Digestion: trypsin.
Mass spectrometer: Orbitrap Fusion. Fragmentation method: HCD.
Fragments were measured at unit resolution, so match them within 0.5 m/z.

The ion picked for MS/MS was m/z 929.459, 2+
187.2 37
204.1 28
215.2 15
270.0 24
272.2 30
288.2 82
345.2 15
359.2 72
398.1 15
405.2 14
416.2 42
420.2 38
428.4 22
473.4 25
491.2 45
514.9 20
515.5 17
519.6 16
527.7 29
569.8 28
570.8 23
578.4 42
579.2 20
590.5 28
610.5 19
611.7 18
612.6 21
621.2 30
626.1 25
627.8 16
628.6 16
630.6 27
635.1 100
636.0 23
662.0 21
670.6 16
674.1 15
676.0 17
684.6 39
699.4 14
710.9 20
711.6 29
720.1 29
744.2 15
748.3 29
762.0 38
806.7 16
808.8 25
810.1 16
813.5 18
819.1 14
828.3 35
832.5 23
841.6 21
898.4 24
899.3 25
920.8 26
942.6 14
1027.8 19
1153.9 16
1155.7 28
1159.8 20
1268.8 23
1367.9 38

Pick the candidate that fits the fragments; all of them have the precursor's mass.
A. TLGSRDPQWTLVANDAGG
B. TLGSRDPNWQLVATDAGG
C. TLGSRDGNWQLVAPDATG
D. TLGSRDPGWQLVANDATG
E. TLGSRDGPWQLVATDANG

Option B, TLGSRDPNWQLVATDAGG.

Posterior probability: 99%
Assigned peaks: 187.2 (a2); 204.1 (y3); 215.2 (b2); 272.2 (b3); 359.2 (b4); 420.2 (y5); 491.2 (y6); 515.5 (b5); 578.4 (b10++); 635.1 (b11++); 684.6 (b12++); 699.4 (a7); 813.5 (a8 or y9-H2O); 1268.8 (b11); 1367.9 (b12)